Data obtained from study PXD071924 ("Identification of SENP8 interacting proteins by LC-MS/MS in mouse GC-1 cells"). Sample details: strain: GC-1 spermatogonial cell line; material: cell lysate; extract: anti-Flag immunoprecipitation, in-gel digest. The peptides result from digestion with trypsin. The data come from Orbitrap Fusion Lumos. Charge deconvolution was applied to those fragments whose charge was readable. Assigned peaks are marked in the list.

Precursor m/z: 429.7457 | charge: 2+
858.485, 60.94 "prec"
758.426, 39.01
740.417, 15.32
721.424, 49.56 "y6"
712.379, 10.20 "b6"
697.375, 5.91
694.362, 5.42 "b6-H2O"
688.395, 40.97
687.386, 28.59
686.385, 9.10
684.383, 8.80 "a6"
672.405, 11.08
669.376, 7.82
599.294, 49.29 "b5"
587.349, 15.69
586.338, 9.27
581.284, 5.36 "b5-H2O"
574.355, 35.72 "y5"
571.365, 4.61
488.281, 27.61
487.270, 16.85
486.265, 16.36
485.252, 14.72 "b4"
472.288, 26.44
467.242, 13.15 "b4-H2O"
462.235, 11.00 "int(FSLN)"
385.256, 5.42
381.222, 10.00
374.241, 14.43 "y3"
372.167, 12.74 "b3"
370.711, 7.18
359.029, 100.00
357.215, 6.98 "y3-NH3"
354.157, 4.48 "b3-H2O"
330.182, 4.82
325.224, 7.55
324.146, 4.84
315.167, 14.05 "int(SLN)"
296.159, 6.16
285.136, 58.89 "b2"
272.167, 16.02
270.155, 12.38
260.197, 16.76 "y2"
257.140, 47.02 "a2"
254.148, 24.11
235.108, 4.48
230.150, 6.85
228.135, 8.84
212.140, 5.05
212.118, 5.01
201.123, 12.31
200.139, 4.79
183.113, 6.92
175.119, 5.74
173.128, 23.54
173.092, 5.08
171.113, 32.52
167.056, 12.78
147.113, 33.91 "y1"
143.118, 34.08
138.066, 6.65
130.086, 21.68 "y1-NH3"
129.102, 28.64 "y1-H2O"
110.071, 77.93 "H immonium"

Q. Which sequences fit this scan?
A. HFSLNLK
ID confidence: 99%
Other possibilities: nothing close

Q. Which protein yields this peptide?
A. SUN domain-containing protein 2 (Sun2, Q8BJS4), residues 219 to 225; the same sequence is also encoded elsewhere (other genes: 1).

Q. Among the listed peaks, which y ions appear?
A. y1, y2, y3, y5 and y6.

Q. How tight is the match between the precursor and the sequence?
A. The calculated value is m/z 429.7452, and the resulting error is +1.1 ppm.

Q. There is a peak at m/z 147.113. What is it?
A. It is y1 at m/z 147.113: the last residue (K), charge 1+.